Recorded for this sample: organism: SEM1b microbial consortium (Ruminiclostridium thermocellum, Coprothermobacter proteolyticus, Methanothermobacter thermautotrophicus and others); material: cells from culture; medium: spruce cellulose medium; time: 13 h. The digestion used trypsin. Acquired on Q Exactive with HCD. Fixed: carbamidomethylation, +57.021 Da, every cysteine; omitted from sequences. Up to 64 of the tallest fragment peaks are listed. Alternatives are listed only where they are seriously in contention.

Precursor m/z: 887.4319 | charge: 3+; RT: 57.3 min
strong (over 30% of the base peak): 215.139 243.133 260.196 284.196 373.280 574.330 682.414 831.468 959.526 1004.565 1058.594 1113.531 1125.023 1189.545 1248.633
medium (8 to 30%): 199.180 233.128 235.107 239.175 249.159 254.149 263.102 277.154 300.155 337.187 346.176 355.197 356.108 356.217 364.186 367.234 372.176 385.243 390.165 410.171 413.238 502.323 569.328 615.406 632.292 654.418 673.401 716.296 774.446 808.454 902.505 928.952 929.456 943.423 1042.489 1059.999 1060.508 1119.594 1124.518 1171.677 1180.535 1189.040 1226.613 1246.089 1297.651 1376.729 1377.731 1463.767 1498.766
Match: GILEEN[+0.9840]FFDMSKEDPYELELLK, probable
Formula: C121H182N24O41S
Mass error: +4.6 ppm
Organism: Acetivibrio thermocellus
Annotated peaks:
260.20,y2
284.20,b3
356.22,internal ILE
372.18,internal LEE
373.28,y3
385.24,a4
390.17,internal PYE
410.17,internal N[+0.9840]FF
413.24,b4
502.32,y4
615.41,y5
632.29,internal PYELE
928.95,y15++
929.46,y15++ iso1
1004.57,y8
1060.00,y17++
1060.51,y17++ iso1
1119.59,y9
1124.52,y18++
1125.02,y18++ iso1
1180.54,y19-NH3++
1189.04,y19++
1189.55,y19++ iso1
1248.63,y10
1376.73,y11
1377.73,y11 iso1
1463.77,y12